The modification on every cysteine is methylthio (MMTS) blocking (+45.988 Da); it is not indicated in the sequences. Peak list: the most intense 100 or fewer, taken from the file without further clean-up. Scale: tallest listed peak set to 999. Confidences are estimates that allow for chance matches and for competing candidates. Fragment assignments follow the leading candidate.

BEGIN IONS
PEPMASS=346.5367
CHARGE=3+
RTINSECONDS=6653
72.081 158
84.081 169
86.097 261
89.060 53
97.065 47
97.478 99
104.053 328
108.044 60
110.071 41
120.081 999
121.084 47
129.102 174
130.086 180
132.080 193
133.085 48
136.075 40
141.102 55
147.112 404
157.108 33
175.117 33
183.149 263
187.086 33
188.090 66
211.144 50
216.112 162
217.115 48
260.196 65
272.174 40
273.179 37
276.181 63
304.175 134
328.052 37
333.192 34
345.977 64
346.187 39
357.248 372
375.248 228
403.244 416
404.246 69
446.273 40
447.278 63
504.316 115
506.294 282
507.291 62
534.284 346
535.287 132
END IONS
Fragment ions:
147.112  y1
260.196  y2
357.248  y3
504.316  y4
304.175  b2
403.244  b3
534.284  b4
129.102  y1-H2O
130.086  y1-NH3
276.181  a2
375.248  a3
183.149  int PI-CO
211.144  int PI
72.081  imm(V)
84.081  imm(K-NH3)
86.097  imm(L/I)
104.053  imm(M)
120.081  imm(F)
121.084  imm(F) M+1
404.246  b3 M+1
535.287  b4 M+1
Proposed sequence: RFVMFPIK
Probability correct: 99%
Mods: none
Elemental formula: C51H80N12O9S
Theoretical neutral mass: 1036.5892 Da
Matched intensity: 74%
Bond coverage: 6 of 7
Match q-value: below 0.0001
Protein match: Ribonucleoside-diphosphate reductase small chain 2 (RNR4, P49723)
Location: 34-41
Species: Saccharomyces cerevisiae
Precursor neutral mass: 1036.588 Da
Stretches of unproven order: R1-F2

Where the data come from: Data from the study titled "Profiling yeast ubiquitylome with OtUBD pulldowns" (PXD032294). The sample under study is from Saccharomyces cerevisiae. Recorded for this sample: material: whole cell lysate, affinity pulldown eluate; medium: YPD; time: mid-exponential phase. The proteins underwent trypsin digestion. Instrument used: Q Exactive.